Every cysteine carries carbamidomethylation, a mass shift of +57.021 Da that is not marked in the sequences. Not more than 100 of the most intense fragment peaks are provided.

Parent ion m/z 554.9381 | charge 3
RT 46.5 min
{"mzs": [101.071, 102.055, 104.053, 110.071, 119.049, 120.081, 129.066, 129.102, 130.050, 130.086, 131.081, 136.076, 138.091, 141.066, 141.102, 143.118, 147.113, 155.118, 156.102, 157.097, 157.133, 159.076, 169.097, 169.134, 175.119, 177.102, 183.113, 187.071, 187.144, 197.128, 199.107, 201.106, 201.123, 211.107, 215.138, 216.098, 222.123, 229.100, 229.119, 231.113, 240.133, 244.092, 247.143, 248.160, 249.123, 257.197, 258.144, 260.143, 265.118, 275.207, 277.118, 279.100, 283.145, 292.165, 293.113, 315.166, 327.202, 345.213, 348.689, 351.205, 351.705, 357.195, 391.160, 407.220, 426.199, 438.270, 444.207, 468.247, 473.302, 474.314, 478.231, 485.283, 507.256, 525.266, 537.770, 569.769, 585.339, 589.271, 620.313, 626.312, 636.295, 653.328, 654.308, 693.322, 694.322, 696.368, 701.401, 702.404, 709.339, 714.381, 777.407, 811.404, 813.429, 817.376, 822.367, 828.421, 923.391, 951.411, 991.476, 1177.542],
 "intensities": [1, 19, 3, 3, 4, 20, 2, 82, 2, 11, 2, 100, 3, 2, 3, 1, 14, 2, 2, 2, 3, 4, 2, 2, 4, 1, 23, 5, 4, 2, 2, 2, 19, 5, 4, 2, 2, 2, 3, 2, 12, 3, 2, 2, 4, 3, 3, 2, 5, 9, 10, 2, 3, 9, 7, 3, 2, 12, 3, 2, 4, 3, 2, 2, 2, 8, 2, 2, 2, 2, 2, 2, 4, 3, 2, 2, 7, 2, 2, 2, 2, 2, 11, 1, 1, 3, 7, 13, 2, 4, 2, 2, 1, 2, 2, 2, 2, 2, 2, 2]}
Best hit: EVEKGEYNEFYKK
Conf.: confident, 99%
Modifications: none; Chemical formula: C76H111N17O25; Calculated mass: 1661.7937 Da; Mass error: -0.7 ppm; Explained intensity: 70%; Cleavages seen: 10 of 12; Observed mass: 1661.792 Da; Residues whose order the peaks leave open: E1-V2, G5-E6
Peak annotations: y1 at 147.113 | y2 at 275.207 | y3 at 438.270 | y4 at 585.339 | y5 at 714.381 | y6 at 828.421 | y7 at 991.476 | y9 at 1177.542 | y9++ at 589.271 | y10++ at 653.328 | b2 at 229.119 | y1-H2O at 129.102 | y1-NH3 at 130.086 | y2-H2O at 257.197 | y5-H2O at 696.368 | y5-H2O++ at 348.689 | y6-NH3 at 811.404 | y11-NH3++ at 709.339 | b2-H2O at 211.107 | b4-H2O at 468.247 | b5-H2O at 525.266 | b6-H2O at 654.308 | b7-H2O at 817.376 | a1 at 102.055 | a2 at 201.123 | internal GE-CO at 159.076 | internal GE at 187.071 | internal NE-CO at 216.098 | internal EK-H2O at 240.133 | internal NE at 244.092 | internal EF-CO at 249.123 | internal EK at 258.144 | internal EY-CO at 265.118 | internal EF at 277.118 | internal YK at 292.165 | internal EY at 293.113 | internal EKG at 315.166 | internal NEF at 391.160 | internal EKGE at 444.207 | internal KGEY at 478.231 | imm(F) at 120.081 | imm(Y) at 136.076

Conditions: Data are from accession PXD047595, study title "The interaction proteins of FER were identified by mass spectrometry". This one is from Arabidopsis thaliana. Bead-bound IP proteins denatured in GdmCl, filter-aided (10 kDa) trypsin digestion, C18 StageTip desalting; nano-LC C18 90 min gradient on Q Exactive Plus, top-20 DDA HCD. Experimental condition: genotype: FER-GFP transgenic; treatment: FER-GFP pull-down. Proteolysis: trypsin. Fragmentation was carried out by HCD, with Q Exactive Plus as the instrument.